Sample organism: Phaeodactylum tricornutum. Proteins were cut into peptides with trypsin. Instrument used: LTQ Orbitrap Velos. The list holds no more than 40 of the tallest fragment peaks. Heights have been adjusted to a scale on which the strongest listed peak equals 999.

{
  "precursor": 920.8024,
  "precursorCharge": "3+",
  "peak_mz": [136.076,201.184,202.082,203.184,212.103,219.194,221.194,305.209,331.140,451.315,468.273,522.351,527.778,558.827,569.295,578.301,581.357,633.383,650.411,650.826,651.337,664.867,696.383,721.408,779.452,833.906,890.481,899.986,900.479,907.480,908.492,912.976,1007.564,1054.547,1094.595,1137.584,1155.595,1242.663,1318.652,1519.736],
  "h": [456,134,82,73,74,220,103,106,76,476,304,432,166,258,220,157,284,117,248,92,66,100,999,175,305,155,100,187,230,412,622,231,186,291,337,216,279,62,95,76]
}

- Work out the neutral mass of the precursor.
  Result 2759.385 Da; calc: (m/z − 1.00728) × 3.

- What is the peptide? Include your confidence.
  - (itraq8)-YIDPNFTYSNFSVEEQAK(itraq8), 99%

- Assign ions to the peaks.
  136.076 = immonium Y; 202.082 = internal SN; 212.103 = internal PN; 305.209 = whole tag; 451.315 = y1; 468.273 = b1; 522.351 = y2; 581.357 = b2; 633.383 = y3-NH3; 650.411 = y3; 696.383 = b3; 779.452 = y4; 890.481 = y5-H2O; 907.480 = b5; 908.492 = y5; 1007.564 = y6; 1054.547 = b6; 1094.595 = y7; 1137.584 = b7-H2O; 1155.595 = b7; 1318.652 = b8; 1519.736 = b10

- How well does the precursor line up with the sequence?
  Theoretical m/z = 920.8041, thus error = -1.8 ppm.

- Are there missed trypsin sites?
  No, none.

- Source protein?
  RmlD-like substrate binding domain-containing protein (PHATRDRAFT_23281, B7GAV2), residues 228 to 245.

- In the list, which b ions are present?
  b1, b2, b3, b5, b6, b7, b8 and b10.